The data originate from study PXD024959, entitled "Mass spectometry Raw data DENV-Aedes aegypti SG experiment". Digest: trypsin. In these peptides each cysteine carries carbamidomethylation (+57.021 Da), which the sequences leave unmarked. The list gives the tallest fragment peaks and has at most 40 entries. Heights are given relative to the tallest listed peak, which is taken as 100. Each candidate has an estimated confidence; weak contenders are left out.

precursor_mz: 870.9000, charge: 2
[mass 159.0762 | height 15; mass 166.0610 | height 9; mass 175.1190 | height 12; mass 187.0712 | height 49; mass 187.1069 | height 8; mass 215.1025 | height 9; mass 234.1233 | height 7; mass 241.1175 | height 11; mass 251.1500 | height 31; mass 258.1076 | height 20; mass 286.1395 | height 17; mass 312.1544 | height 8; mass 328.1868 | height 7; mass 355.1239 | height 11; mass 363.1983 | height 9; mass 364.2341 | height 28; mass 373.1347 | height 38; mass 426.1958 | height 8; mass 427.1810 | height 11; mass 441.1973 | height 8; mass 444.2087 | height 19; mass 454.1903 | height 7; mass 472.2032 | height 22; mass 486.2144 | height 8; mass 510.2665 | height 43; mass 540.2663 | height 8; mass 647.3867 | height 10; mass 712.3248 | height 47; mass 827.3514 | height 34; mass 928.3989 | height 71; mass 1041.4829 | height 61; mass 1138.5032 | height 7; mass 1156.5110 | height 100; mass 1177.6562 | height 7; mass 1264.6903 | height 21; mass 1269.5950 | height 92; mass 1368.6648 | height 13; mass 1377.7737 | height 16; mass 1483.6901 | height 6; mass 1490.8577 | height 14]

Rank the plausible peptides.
{"GEADVLDLTDSDFSTR": "99%"}

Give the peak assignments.
159.0762 [a2+], 175.1190 [y1+], 187.0712 [b2+], 187.1069 [internal DV-CO], 215.1025 [internal DV], 258.1076 [b3+], 286.1395 [internal ADV], 328.1868 [internal DVL], 355.1239 [b4-H2O+], 363.1983 [y3+], 373.1347 [b4+], 444.2087 [a5+], 454.1903 [b5-H2O+], 472.2032 [b5+], 510.2665 [y4+], 712.3248 [y6+], 827.3514 [y7+], 928.3989 [y8+], 1041.4829 [y9+], 1138.5032 [y10-H2O+], 1156.5110 [y10+], 1269.5950 [y11+], 1368.6648 [y12+], 1483.6901 [y13+]